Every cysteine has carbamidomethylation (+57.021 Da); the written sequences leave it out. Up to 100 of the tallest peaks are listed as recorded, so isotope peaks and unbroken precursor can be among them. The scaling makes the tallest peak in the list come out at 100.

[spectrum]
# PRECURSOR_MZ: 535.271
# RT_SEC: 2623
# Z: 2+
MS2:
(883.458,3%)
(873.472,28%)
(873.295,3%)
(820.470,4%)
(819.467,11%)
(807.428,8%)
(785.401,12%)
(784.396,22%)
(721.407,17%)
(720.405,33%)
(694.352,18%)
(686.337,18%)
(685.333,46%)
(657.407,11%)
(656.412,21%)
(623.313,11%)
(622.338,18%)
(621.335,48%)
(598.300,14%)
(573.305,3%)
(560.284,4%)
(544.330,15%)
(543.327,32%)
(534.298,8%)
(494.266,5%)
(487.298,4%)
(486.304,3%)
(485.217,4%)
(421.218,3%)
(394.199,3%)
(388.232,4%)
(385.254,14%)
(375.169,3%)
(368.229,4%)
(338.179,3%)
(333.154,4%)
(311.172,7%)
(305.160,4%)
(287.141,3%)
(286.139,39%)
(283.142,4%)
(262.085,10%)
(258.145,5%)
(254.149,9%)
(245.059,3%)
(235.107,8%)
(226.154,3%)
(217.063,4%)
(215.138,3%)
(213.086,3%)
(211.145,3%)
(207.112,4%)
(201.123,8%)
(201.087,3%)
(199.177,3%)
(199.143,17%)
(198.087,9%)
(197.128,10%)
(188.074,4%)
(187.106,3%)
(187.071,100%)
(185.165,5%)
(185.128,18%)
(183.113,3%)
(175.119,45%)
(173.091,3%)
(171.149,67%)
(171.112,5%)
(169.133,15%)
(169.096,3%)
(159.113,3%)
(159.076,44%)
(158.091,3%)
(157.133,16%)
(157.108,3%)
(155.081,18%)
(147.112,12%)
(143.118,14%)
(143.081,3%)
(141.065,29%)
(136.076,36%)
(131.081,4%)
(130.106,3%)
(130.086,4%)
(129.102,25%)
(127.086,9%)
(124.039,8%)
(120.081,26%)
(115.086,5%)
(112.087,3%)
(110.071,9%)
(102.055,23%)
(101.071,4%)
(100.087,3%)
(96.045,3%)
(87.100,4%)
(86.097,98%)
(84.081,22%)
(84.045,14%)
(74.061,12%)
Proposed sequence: GEVVSLM[Oxidation]YR
Match probability: 0.99
Modifications: oxidation on M7
Chemical formula: C46H76N12O15S
Calculated monoisotopic mass: 1068.5274 Da
Backbone bonds with an ion: 7 of 8
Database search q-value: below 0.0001
Protein's organism: Phaeocystis antarctica
Measured neutral mass: 1068.527 Da
Order not fixed by the main ion series: G1-E2
Peaks accounted for: 84.045 immonium E-H2O, 86.097 immonium L/I, 87.100 immonium L/I 13C, 102.055 immonium E, 112.087 immonium R-NH3, 136.076 immonium Y, 157.108 y1-H2O, 158.091 y1-NH3, 159.076 a2, 175.119 y1, 187.071 b2, 188.074 b2 13C, 258.145 a3, 286.139 b3, 287.141 b3 13C, 338.179 y2, 421.218 y3-CH4SO, 485.217 y3, 598.300 y4, 621.335 y5-CH4SO, 622.338 y5-CH4SO 13C, 685.333 y5, 686.337 y5 13C, 720.405 y6-CH4SO, 721.407 y6-CH4SO 13C, 784.396 y6, 785.401 y6 13C, 819.467 y7-CH4SO, 820.470 y7-CH4SO 13C

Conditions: Species sampled: Phaeocystis antarctica. The proteins had been digested by trypsin. Instrument of acquisition: Q Exactive.